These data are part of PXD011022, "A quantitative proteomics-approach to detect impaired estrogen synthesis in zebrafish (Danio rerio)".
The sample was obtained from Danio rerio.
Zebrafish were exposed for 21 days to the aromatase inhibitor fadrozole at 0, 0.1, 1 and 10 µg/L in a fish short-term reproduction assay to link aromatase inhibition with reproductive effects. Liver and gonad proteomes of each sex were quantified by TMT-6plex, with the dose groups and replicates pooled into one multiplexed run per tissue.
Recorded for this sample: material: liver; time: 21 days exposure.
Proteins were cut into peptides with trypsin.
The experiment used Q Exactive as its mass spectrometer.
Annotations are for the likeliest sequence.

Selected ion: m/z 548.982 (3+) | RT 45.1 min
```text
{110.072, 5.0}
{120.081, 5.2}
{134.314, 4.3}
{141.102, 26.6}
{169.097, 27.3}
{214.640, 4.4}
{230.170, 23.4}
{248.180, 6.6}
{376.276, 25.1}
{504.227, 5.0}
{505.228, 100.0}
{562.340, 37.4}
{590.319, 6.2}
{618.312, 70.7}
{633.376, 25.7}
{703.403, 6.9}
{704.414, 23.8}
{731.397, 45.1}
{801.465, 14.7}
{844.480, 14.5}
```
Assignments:
- 141.102: PA-28 internal
- 169.097: PA internal
- 230.170: whole tag
- 376.276: y1
- 505.228: b2
- 562.340: y3
- 590.319: a3
- 618.312: b3
- 633.376: y4
- 703.403: a4
- 704.414: y5
- 731.397: b4
- 801.465: y6
- 844.480: b5
Match: [TMT6plex]-C[Carbamidomethyl]DILIPAAGEK[TMT6plex] (confident, 99%)
Modifications: a TMT 6/10/11-plex tag on the N-terminus, carbamidomethylation on C1 and a TMT 6/10/11-plex tag on K11; Backbone bonds with an ion: 8 of 10; Source protein: glutamate dehydrogenase [NAD(P)(+)] (glud1b, Q6P3L9); Location: 360-370; Organism: Danio rerio; Observed mass: 1643.924 Da; Order not shown by the fragments: C1-D2, G9-E10